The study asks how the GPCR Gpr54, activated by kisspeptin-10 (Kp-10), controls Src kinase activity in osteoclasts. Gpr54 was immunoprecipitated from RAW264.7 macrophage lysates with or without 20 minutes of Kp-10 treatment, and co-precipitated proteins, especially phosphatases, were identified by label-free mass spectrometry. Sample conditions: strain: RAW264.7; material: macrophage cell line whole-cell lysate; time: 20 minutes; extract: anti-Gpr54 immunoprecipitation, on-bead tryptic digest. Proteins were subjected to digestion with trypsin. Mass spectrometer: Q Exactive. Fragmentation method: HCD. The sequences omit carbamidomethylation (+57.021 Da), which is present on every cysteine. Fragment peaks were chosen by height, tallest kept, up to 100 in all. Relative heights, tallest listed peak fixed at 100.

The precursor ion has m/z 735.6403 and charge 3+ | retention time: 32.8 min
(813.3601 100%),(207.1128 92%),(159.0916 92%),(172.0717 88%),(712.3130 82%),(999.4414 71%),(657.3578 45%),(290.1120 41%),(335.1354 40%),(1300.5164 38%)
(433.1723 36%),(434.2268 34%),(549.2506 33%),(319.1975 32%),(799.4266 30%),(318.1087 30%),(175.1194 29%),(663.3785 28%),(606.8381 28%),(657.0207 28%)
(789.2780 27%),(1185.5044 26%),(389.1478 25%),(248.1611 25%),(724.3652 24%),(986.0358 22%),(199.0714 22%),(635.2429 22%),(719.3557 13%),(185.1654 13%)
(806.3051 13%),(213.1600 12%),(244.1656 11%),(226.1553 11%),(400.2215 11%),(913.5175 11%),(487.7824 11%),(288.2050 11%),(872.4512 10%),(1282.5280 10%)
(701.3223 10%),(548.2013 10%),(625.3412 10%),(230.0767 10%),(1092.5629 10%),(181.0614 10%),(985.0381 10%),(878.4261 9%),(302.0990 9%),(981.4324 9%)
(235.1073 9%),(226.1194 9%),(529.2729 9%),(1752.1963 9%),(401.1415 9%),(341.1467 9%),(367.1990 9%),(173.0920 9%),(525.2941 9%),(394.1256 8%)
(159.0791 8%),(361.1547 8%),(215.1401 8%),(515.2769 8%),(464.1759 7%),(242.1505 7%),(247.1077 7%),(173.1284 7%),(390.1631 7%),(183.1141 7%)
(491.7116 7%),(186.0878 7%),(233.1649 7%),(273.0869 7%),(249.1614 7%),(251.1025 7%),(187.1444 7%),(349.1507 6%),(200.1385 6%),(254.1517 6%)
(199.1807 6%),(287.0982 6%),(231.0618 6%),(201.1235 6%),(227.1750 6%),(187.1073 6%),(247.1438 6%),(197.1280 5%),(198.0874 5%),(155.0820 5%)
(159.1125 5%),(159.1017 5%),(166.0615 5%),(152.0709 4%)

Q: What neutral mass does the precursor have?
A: The neutral mass is 2203.899 Da, from (m/z − 1.00728) × 3.

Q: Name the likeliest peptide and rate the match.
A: {"[Carbamyl]-QYANDNGVDGEWTYDDATK": "90%"}

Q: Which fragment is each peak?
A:
155.0820	internal-AT-18
159.0916	imm. W
172.0717	b1
173.0920	internal-AT
186.0878	internal-AN
207.1128	internal-YA-28
230.0767	internal-ND
231.0618	internal-DD
235.1073	internal-YA
248.1611	y2
287.0982	internal-DNG
302.0990	internal-DGE
318.1087	b2-17
319.1975	y3
335.1354	b2
349.1507	internal-YAN
389.1478	b3-17
394.1256	internal-YDD
401.1415	internal-NDNG
434.2268	y4
464.1759	internal-YAND
491.7116	y8-17^2+
549.2506	y5
635.2429	b5
712.3130	y6
789.2780	b7-17
806.3051	b7
813.3601	y7
981.4324	y8-18
999.4414	y8
1185.5044	y10
1282.5280	y11-18

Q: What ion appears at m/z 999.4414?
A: mz=999.4414; ion=y8; description=the last 8 residues (WTYDDATK), charge 1+